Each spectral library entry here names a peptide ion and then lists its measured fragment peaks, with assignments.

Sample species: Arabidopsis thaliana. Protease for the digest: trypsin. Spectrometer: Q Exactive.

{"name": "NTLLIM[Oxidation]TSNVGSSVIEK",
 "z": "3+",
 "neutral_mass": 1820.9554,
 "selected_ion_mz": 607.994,
 "Mz": [329.181, 389.261, 442.273, 488.305, 526.263, 537.338, 544.300, 549.231, 555.347, 575.353, 582.276, 625.308, 652.869, 659.856, 662.382, 668.279, 685.360, 688.373, 697.359, 701.387, 710.348, 719.400, 741.381, 769.901, 781.366, 785.419, 803.441, 818.463, 819.930, 828.449, 872.457, 896.398, 915.482, 932.508, 946.492, 978.503, 1002.513, 1019.539, 1032.544, 1100.493, 1103.563, 1120.588],
 "RelativeIntensity": [13, 13, 15, 5, 3, 7, 10, 3, 7, 9, 3, 4, 6, 14, 13, 4, 10, 4, 5, 8, 5, 100, 6, 26, 4, 7, 4, 26, 4, 6, 5, 7, 6, 32, 12, 9, 6, 14, 6, 19, 8, 19],
 "ann": ["b3+", "", "b4+", "y4+", "", "b5-H2O+", "", "", "b5+", "", "", "y12-H2O++", "", "", "y6+", "", "b6-NH3+", "", "", "y7-H2O+", "", "y7+", "", "", "", "b7-H2O+", "b7+", "y8+", "", "", "b8-H2O+", "", "y9-NH3+", "y9+", "", "", "y10-NH3+", "y10+", "", "", "b10+", "y11+"]}
Confidence: 0.99